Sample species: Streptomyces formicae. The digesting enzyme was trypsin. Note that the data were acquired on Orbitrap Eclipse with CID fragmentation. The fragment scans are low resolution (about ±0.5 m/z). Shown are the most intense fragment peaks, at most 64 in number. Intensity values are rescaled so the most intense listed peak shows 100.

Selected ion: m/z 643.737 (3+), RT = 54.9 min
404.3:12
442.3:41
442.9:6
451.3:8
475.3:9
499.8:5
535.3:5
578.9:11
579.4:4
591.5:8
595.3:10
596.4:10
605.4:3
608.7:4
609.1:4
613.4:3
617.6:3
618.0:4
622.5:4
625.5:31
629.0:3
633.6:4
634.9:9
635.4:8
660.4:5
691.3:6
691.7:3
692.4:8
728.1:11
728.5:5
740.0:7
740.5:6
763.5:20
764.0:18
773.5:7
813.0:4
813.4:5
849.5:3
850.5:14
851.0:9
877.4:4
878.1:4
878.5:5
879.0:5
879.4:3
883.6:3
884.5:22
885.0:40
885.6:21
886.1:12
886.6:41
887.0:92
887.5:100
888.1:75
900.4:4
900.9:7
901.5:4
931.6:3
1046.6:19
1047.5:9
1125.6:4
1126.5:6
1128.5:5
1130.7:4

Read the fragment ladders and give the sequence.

The precursor has m/z 643.737 and charge 3+, which gives a neutral mass of 1928.189 Da.

The b ions, taken from the N-terminus, build up from a proton (1.007):
b1 404.3: +403.3 = V with the terminal +304.21
b2 475.3: +71.0 = A
b4 660.4: +185.1 = a gap that may be A + N, or G + Q (this step gives no order)
b5 773.5: +113.1 = L/I
b7 931.6: +158.1 = a gap that may be A + S, or G + T (this step gives no order)
b8 1046.6: +115.0 = D
MH+ minus water minus the last b ion: 864.6 = a mass that would fit K(+304.21) + K(+304.21)

What the steps support is [TMTpro]-VA(185.1 Da)L(158.1 Da)D(864.6 Da); they leave the rest open. Each L may be isoleucine.

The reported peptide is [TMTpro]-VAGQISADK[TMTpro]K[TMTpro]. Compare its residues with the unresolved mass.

- GQ: calculated 185.080, observed 185.1
- SA: calculated 158.069, observed 158.1
- K[TMTpro]K[TMTpro]: calculated 864.604, observed 864.6
Total: 1928.188 Da calculated, 1928.189 Da from the precursor.

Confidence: 99%
Peaks accounted for: 404.3 b1, 442.3 y2++, 451.3 y1, 475.3 b2, 578.9 y5++, 635.4 y6++, 660.4 b4, 728.1 y8++, 740.0 b9++, 763.5 y9++, 773.5 b5, 883.6 y2, 931.6 b7, 1046.6 b8, 1047.5 b8 13C